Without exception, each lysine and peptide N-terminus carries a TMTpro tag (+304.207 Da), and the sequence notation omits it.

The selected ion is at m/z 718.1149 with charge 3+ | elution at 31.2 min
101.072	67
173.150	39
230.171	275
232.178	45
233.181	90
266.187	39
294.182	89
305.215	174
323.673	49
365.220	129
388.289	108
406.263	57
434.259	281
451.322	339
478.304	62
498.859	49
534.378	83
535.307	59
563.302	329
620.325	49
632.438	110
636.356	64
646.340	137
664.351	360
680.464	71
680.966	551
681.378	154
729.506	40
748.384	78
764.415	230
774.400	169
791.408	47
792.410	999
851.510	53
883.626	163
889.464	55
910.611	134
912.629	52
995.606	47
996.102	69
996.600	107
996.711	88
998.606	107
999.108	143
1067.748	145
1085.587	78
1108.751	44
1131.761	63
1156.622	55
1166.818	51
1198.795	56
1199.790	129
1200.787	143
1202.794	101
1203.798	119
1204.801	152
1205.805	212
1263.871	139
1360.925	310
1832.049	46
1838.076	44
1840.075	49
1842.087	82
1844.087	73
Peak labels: y1 +K = 451.322; y2 +K = 883.626; y3 +L = 996.711; y3^2 = 498.859; y4 +A = 1067.748; y4^2 = 534.378; y5 +V = 1166.818; y6 +P = 1263.871; y6^2 = 632.438; y7 +P = 1360.925; y7^2 = 680.966; b1 +E = 434.259; b2 +E = 563.302; b3 +T = 664.351; b4 +Q = 792.410; b5 +P = 889.464; b7 +PV = 1085.587; b8 +A = 1156.622; b10^2 +LK = 851.510; b3-H2O = 646.340; b4-H2O = 774.400; a1 = 406.263; a2 = 535.307; a3 = 636.356; a4 = 764.415; int(PPV) = 294.182; int(PPVA) = 365.220; int(PPVAL) = 478.304; int(PPVALK) = 910.611; immonium Q = 101.072; tag ion = 305.215
Possible peptides:
1. EETQPPVALKK (confident)
PTMs: only the fixed ones | Chemical formula: C79[13C]21H169N17[15N]6O27 | Explained intensity: 66% | Bond coverage: 10 of 10 | Source protein: SERPINE1 mRNA-binding protein 1 (Serbp1, Q9CY58) | Protein positions: 93-103 | Species: Mus musculus | Neutral mass: 2151.323 Da | Order not fixed by the main ion series: none

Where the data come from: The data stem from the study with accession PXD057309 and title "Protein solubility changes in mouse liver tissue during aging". Organism of origin: Mus musculus. Sample conditions: run type: fraction series; material: liver; fraction: 48. The digest was prepared with trypsin. Acquisition: HCD on Orbitrap Exploris 480.